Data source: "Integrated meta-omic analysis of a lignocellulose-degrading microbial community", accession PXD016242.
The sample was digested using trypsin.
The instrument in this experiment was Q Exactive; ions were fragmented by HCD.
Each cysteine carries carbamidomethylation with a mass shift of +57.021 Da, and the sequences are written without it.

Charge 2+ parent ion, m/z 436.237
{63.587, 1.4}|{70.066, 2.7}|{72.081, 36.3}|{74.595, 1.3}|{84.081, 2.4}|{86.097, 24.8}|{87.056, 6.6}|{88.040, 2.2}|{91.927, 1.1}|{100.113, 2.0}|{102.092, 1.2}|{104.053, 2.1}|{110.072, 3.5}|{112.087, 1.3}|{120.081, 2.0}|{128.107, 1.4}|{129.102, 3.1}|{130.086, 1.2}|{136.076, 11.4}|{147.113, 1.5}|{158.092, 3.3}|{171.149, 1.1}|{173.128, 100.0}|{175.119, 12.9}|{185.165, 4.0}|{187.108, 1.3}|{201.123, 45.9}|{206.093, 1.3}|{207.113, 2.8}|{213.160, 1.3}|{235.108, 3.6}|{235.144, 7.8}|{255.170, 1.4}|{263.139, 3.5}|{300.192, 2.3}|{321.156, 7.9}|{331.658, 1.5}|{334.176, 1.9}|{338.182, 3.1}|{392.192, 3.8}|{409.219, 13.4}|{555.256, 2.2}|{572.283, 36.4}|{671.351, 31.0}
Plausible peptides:
  SLVYAYR (99%)
Cleavages seen: 5 of 6 | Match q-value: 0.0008 | From protein: Large ribosomal subunit protein bL20 (rplT, A3DES6) | Location: 42-48
Fragment ions:
* 175.119 = y1
* 338.182 = y2
* 409.219 = y3
* 572.283 = y4
* 671.351 = y5
* 201.123 = b2
* 300.192 = b3
* 158.092 = y1-NH3
* 321.156 = y2-NH3
* 392.192 = y3-NH3
* 555.256 = y4-NH3
* 173.128 = a2
* 185.165 = internal-LV-CO
* 207.113 = internal-YA-CO
* 213.160 = internal-LV
* 235.108 = internal-YA
* 235.144 = internal-VY-CO
* 263.139 = internal-VY
* 334.176 = internal-VYA
* 72.081 = imm(V)
* 86.097 = imm(L/I)
* 112.087 = imm(R-NH3)
* 136.076 = imm(Y)